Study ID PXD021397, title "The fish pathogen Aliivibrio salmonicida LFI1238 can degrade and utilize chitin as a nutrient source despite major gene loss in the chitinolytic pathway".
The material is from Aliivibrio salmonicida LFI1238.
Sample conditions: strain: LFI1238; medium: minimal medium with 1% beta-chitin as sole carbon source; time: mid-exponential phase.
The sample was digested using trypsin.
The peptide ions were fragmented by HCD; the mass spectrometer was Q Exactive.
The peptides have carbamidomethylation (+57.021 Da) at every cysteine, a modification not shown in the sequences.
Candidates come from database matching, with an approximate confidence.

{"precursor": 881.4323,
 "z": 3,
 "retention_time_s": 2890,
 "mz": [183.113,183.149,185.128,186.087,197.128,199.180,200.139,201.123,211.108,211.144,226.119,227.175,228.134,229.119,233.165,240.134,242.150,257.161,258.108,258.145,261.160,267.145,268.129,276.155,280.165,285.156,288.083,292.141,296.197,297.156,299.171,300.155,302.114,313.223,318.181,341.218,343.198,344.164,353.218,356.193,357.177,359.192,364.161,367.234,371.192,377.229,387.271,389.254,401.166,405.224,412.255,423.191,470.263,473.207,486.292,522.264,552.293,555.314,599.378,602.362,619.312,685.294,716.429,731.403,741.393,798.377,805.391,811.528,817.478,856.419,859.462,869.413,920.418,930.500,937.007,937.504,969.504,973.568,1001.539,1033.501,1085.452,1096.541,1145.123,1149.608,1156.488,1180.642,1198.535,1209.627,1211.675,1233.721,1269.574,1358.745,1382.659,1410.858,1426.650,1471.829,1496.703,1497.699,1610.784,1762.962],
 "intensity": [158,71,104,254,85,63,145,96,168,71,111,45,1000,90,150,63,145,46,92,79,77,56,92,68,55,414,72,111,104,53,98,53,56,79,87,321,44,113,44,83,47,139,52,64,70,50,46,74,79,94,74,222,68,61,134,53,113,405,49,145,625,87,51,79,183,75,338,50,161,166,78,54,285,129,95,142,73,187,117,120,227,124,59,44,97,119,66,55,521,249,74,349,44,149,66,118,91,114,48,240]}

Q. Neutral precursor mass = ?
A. 2641.275 Da, where the mass equals 3 times (m/z − 1.00728).

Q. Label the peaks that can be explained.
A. {"200.139": "a2", "211.108": "b2-NH3", "228.134": "b2", "258.145": "y2-H2O", "276.155": "y2", "288.083": "internal GDD", "299.171": "internal NIA", "313.223": "a3", "341.218": "b3", "344.164": "internal PVM[Oxidation]", "359.192": "y3-CH4SO", "364.161": "internal PEH", "401.166": "internal IGDD", "412.255": "b4", "423.191": "y3", "473.207": "internal PVM[Oxidation]E", "522.264": "y4", "555.314": "y5-CH4SO", "619.312": "y5", "685.294": "internal PEHTGY", "741.393": "y6-CH4SO", "805.391": "y6", "856.419": "y7-CH4SO", "920.418": "y7", "969.504": "y8-CH4SO", "1033.501": "y8", "1096.541": "b10", "1209.627": "b11", "1496.703": "b14", "1497.699": "b14 isotope"}

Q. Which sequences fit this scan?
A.
* LNIAPEHTGYIGDDLIDWPVM[Oxidation]EK [0.99]
Apparently also in the isolation window: NAVAADLVQPGHIFPLAAQEGGVLTR (3+), giving b2 186.087, b3 285.156, b4 356.193, y3 389.254, y6 602.362, y7 731.403, y8 859.462, y9 930.500, y10 1001.539, y12 1211.675, y13 1358.745, y14 1471.829, y17 1762.962